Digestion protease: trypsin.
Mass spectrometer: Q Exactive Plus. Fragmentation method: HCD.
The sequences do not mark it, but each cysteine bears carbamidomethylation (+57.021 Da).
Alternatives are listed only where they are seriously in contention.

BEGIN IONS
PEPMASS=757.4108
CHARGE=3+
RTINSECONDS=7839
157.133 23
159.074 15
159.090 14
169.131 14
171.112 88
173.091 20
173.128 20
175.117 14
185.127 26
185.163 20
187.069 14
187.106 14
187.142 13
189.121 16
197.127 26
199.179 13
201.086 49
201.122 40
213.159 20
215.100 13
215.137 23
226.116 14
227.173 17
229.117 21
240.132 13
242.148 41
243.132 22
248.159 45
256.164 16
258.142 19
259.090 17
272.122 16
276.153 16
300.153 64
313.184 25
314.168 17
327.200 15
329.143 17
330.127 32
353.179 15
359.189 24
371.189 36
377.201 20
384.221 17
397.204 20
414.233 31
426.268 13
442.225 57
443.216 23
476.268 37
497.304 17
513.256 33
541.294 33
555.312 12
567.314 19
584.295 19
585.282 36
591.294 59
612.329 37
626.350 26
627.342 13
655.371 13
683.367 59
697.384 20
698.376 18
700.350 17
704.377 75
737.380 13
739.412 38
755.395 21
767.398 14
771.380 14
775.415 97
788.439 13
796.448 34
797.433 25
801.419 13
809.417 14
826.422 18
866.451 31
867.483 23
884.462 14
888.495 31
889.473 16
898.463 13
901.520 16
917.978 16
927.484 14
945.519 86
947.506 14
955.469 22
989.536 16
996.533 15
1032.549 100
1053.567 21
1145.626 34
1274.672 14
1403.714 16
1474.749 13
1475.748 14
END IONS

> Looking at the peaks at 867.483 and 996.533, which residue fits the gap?
A difference of 129.050 is observed; it matches glutamate (E), residue mass 129.043.

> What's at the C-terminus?
Lysine, symbol K.

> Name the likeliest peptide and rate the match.
GIEAAVAAIAEELSGLAIDVETK
Conf.: 99%

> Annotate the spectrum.
157.133 int AI-CO | 171.112 b2 | 173.091 int EA-CO | 173.128 int LS-CO | 185.127 int AI | 187.106 int DV-CO | 201.086 int EA | 201.122 int LS | 215.100 int DV | 215.137 int IE-CO | 229.117 int ID | 240.132 int LSG-H2O | 242.148 int AAV | 243.132 int IE | 248.159 y2 | 256.164 int AAI | 258.142 int LSG | 259.090 int EE | 272.122 int EAA | 300.153 b3 | 313.184 int AAVA | 314.168 int IEA | 327.200 int AAIA | 330.127 int AEE | 353.179 b4-H2O | 359.189 y3-H2O | 371.189 b4 | 377.201 y3 | 414.233 a5 | 442.225 b5 | 476.268 y4 | 541.294 b6 | 591.294 y5 | 612.329 b7 | 655.371 a8 | 683.367 b8 | 704.377 y6 | 775.415 y7 | 796.448 b9 | 867.483 b10 | 888.495 y8 | 945.519 y9 | 996.533 b11 | 1032.549 y10 | 1145.626 y11 | 1274.672 y12 | 1403.714 y13 | 1474.749 y14 | 1475.748 y14 isotope

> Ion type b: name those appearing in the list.
b2, b3, b4, b5, b6, b7, b8, b9, b10 and b11.

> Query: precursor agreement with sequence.
The deviation from the calculated m/z of 757.4090 is +2.3 ppm.

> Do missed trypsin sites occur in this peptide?
None present.

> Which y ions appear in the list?
y2, y3, y4, y5, y6, y7, y8, y9, y10, y11, y12, y13 and y14.